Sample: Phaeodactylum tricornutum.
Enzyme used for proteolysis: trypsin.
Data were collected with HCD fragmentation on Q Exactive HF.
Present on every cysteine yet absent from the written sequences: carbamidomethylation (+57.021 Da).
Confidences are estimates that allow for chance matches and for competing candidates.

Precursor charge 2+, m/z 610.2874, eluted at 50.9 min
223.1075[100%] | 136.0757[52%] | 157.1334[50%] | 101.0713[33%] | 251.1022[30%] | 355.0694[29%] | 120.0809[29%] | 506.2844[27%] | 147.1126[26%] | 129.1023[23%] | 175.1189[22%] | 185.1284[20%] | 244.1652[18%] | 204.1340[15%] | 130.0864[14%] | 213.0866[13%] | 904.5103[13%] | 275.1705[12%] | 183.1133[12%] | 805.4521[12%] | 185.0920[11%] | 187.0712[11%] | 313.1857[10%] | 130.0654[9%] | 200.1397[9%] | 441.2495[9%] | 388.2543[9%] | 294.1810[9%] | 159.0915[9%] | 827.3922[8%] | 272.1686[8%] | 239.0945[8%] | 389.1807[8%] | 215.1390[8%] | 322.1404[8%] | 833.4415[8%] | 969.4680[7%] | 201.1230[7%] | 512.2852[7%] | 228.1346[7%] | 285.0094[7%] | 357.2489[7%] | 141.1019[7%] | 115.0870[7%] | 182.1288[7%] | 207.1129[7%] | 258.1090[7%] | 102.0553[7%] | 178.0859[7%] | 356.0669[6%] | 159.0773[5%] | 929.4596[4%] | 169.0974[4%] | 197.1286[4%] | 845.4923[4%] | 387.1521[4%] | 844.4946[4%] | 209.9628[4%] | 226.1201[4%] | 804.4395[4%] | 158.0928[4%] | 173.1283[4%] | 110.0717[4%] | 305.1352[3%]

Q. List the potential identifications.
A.
1) SYAAGEEAFFK | 99%

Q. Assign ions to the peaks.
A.
223.1075	a(2)
136.0757	immonium Y
251.1022	b(2)
120.0809	immonium F
147.1126	y(1)
129.1023	y(1)-H2O
130.0864	y(1)-NH3
441.2495	y(3)
294.1810	y(2)
827.3922	y(7)
322.1404	b(3)
969.4680	y(9)
512.2852	y(4)
258.1090	int AGE
102.0553	immonium E
387.1521	int AGEE

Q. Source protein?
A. Lysine--tRNA ligase (PHATRDRAFT_42289, B7GAE4), residues 94 to 104.

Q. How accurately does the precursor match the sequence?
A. Calc. m/z 610.2851, error +3.7 ppm.

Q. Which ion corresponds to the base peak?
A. m/z 223.1075 is due to a(2), that is, the first 2 residues (SY), charge 1+, minus CO.